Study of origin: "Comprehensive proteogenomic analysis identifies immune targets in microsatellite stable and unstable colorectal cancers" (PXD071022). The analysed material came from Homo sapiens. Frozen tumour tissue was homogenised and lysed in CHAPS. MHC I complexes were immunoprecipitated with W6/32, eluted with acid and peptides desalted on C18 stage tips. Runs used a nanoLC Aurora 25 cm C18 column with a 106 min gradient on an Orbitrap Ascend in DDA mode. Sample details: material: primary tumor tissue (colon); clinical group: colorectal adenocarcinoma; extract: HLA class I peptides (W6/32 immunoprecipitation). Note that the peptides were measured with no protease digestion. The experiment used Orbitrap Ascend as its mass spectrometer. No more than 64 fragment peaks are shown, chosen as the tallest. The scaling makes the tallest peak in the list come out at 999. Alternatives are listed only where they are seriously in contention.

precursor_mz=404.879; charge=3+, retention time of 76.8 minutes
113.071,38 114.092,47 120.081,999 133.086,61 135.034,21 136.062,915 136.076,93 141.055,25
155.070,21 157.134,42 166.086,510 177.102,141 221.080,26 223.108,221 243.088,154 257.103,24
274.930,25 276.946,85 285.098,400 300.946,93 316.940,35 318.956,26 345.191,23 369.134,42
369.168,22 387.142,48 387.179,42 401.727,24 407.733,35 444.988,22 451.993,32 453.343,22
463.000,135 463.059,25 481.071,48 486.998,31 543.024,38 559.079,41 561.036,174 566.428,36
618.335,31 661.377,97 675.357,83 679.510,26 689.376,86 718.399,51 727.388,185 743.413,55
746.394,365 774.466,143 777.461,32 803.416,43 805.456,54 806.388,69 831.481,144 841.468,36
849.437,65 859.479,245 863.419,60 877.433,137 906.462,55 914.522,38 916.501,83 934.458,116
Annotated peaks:
imm F	120.081
y1	166.086
b8	859.479
y2	223.108
a8	831.481
a6	661.377
b6	689.376
b8-H2O	841.468
b5	618.335
b6²⁺	345.191
Match: RKFGEAIGMGF - firm, 99%
Modified residues: none | Molecular formula: C55H85N15O14S | Calculated mass: 1211.6121 Da | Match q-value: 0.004 | Protein's organism: Homo sapiens | Residues the ladder does not order: R1-E5, I7-G8